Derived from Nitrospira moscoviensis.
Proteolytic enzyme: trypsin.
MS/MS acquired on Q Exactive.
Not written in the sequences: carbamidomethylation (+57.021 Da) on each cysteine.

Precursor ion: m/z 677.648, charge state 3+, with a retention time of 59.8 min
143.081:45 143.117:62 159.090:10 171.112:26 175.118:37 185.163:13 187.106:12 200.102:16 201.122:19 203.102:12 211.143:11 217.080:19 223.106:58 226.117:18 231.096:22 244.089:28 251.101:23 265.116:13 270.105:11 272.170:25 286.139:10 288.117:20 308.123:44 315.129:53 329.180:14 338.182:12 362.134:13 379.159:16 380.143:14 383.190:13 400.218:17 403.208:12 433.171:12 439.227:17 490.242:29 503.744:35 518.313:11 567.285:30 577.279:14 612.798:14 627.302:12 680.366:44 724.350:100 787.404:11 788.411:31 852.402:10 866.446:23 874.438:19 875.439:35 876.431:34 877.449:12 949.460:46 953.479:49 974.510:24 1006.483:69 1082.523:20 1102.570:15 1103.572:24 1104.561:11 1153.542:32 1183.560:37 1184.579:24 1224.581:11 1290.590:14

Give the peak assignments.
175.118: y1 | 272.170: y2 | 403.208: y3 | 490.242: y4 | 627.302: y5 | 724.350: y6 | 852.402: y7 | 949.460: y8 | 1006.483: y9 | 503.744: y9^2+ | 1153.542: y10 | 577.279: y10^2+ | 1224.581: y11 | 612.798: y11^2+ | 143.081: b2 | 200.102: b3 | 315.129: b4 | 244.089: internal-AGD | 270.105: internal-TDA-H2O | 286.139: internal-GDI | 288.117: internal-TDA | 362.134: internal-YTD-H2O | 380.143: internal-YTD

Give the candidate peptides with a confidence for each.
* AAGDIYTDAFGPQPHSMPR (prob. 0.99)
Probably mixed in: SYGAVSPGDLVMR/2 at m/z 676.33, with 251.101: b2 | 308.123: b3 | 379.159: b4 | 787.404: y7 | 874.438: y8